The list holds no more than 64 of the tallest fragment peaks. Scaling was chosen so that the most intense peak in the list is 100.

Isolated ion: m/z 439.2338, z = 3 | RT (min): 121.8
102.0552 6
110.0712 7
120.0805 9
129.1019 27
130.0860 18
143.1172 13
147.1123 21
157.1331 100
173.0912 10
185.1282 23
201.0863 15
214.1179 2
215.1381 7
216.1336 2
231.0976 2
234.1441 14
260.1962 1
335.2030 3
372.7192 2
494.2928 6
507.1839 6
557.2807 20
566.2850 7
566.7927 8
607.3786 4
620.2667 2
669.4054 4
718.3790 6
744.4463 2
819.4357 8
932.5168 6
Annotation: 147.1123 is y1 +K | 234.1441 is y2 +S | 494.2928 is y4 +FL | 607.3786 is y5 +L | 744.4463 is y6 +H | 372.7192 is y6++ | 566.2850 is y9++ +EEE | 185.1282 is b2 +AL | 129.1019 is y1-H2O | 130.0860 is y1-NH3 | 216.1336 is y2-H2O | 557.2807 is y9-H2O++ | 157.1331 is a2 | 102.0552 is immonium E | 110.0712 is immonium H | 120.0805 is immonium F
Suggested sequence: ALEEEHLFLSK, near certain
Molecular formula: C60H94N14O19; Calculated mass: 1314.6820 Da; Intensity explained: 75%; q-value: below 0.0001; Protein's organism: Pseudomonas putida; Neutral mass: 1314.680 Da; Order taken from the database: A1-L2, F8-L9

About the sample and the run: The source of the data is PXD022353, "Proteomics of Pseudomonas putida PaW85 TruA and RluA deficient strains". The sample derives from Pseudomonas putida KT2440. Sample conditions: strain: PaW85 (KT2440 isogenic); material: whole cells; genotype: wild type; medium: M9 glucose + casamino acids; time: mid-log phase. Enzymatic digestion was performed using trypsin. MS used: LTQ Orbitrap XL.